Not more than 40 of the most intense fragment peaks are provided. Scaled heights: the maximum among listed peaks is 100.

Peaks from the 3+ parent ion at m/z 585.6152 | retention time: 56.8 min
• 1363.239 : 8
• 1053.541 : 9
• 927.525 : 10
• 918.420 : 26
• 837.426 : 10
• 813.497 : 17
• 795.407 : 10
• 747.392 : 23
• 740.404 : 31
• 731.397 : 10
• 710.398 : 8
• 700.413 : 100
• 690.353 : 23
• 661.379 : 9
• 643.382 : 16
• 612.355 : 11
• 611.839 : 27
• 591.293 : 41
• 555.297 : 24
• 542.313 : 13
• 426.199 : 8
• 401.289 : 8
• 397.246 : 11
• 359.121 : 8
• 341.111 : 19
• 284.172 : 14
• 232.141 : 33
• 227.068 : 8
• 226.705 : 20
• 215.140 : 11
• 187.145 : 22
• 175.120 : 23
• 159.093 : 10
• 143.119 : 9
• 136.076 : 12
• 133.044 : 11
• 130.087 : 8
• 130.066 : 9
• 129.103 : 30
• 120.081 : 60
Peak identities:
| m/z | ion |
|---|---|
| 284.17 | y2 +HK |
| 591.29 | y5 +GSY |
| 690.35 | y6 +V |
| 837.43 | y7 +F |
| 542.31 | b5 |
| 918.42 | b8 +TC(+57.02)D |
| 129.10 | y1-H2O |
| 130.09 | y1-NH3 |
| 120.08 | F immonium |
| 133.04 | C(cam) immonium |
| 136.08 | Y immonium |
| 159.09 | W immonium |
First choice: KAVGWTC(+57.02)DFVGSYHK
Confidence in the match: 90%
PTMs: carbamidomethylation on C7 | Formula: C80H115N21O22S | Calculated mass: 1753.8246 Da | Explained intensity: 34% | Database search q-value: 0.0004 | Measured neutral mass: 1753.824 Da | Order taken from the database: K1-W5, T6-D8, G11-Y13, H14-K15
Looks chimeric with: EDNIGNQLLR [z=2] - y1 175.12, b3 359.12, y3 401.29, y6 700.41, y7 813.50

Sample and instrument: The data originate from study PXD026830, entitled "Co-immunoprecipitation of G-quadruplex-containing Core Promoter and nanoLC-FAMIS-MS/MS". Material from Homo sapiens was analysed. Enzyme: trypsin. The measurements used Orbitrap Exploris 480 as the mass spectrometer and HCD for fragmentation.